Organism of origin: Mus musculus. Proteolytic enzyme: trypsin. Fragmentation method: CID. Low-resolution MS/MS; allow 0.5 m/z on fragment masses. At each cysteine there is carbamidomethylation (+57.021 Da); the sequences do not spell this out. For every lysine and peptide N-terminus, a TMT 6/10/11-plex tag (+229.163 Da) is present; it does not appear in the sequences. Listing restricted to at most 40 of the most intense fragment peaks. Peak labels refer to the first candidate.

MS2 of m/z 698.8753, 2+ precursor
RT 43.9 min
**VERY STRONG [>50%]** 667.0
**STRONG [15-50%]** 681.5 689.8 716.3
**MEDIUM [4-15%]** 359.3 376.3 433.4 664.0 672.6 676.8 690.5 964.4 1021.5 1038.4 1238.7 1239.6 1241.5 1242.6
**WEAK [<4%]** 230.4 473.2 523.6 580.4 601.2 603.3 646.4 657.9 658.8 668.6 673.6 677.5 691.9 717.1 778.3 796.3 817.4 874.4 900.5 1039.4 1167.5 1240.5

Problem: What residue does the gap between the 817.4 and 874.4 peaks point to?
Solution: With a residue mass of 57.0, glycine (G) matches the gap of 57.0.

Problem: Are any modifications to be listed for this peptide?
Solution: No.

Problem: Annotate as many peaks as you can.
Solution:
376.3  y1
580.4  y3
681.5  y4
796.3  y5
473.2  b2
716.3  b4
817.4  b5
874.4  b6
689.8  p-H2O 2+

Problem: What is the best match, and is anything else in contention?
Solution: ENQDTGFK
Match confidence: secure
Could also be: nothing close

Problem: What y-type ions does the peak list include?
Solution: y1, y3, y4 and y5.

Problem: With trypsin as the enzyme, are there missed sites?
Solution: None.

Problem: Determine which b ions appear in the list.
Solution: b2, b4, b5 and b6.